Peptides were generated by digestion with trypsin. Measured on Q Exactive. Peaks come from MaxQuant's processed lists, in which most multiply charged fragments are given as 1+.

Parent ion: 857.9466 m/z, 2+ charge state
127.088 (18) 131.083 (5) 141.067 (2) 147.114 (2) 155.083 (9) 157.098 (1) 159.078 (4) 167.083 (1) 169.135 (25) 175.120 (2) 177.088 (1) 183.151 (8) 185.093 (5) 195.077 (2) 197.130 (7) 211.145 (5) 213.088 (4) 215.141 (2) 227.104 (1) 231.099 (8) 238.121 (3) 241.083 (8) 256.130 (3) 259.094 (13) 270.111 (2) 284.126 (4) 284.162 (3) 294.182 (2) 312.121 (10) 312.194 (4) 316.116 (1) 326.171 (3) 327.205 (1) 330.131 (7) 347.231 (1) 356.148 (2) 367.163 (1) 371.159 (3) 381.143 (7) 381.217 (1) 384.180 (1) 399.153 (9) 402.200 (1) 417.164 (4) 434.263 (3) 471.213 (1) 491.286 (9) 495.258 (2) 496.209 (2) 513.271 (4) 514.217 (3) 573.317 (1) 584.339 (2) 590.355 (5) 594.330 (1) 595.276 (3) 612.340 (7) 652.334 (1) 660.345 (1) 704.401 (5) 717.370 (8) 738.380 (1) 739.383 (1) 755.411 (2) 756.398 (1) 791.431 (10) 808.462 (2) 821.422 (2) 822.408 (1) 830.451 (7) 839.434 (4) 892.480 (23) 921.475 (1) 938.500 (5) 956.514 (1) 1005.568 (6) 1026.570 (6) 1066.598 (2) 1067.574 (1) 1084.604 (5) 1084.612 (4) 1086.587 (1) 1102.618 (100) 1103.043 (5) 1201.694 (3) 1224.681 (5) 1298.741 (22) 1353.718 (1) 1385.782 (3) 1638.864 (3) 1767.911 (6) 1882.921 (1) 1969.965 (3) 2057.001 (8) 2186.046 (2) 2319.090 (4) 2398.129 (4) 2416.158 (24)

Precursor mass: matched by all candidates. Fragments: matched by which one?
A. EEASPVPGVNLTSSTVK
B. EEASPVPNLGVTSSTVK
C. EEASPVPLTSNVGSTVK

C.

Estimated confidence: firm
Fragment matches: 1102.618 = y(11); 169.135 = internal-PV-CO; 892.480 = y(9); 1298.741 = y(13); 259.094 = b(2); 791.431 = y(8); 312.121 = b(3)-H2O; 491.286 = y(5); 399.153 = b(4)-H2O; 241.083 = b(2)-H2O; 183.151 = internal-PL-CO; 231.099 = a(2); 197.130 = internal-PV; 330.131 = b(3); 612.340 = internal-PLTSNV; 1005.568 = y(10); 185.093 = internal-SP; 131.083 = internal-AS-CO; 211.145 = internal-PL; 590.355 = y(6); 1084.604 = y(11)-H2O; 704.401 = y(7); 159.078 = internal-AS; 312.194 = internal-PLT; 417.164 = b(4); 513.271 = internal-PLTSN; 284.162 = internal-SPV; 238.121 = internal-ASP-H2O; 256.130 = internal-ASP; 1385.782 = y(14); 1201.694 = y(12); 595.276 = b(6)-H2O; 434.263 = y(4); 514.217 = b(5); 294.182 = internal-PVP; 141.067 = internal-AS-H2O; 496.209 = b(5)-H2O; 147.114 = y(1); 215.141 = internal-LT; 167.083 = internal-SP-H2O; 347.231 = y(3); 157.098 = internal-VG; 381.217 = internal-SPVP; 402.200 = internal-TSNV